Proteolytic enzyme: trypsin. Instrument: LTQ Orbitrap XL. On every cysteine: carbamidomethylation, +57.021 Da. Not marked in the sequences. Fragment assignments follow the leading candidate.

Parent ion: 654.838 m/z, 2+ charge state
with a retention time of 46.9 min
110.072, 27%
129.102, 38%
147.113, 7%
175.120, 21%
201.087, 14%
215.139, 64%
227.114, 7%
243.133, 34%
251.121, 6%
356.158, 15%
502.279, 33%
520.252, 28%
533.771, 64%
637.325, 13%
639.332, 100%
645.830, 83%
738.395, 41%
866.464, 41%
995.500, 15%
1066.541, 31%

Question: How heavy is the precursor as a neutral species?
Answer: 1307.661 Da, the result of (m/z minus 1.00728) times 2.

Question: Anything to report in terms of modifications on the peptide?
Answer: The answer is no.

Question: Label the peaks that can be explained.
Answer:
110.072  imm(H)
175.120  y1
201.087  internal-AE
215.139  a2
243.133  b2
502.279  y4
533.771  y9²⁺
639.332  y5
645.830  precursor-H2O²⁺
738.395  y6
866.464  y7
995.500  y8
1066.541  y9

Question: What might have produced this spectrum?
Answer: ELAEQVHNNVR
ID confidence: almost certain

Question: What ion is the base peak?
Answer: What appears at m/z 639.332 is y5, namely the last 5 residues (HNNVR), charge 1+.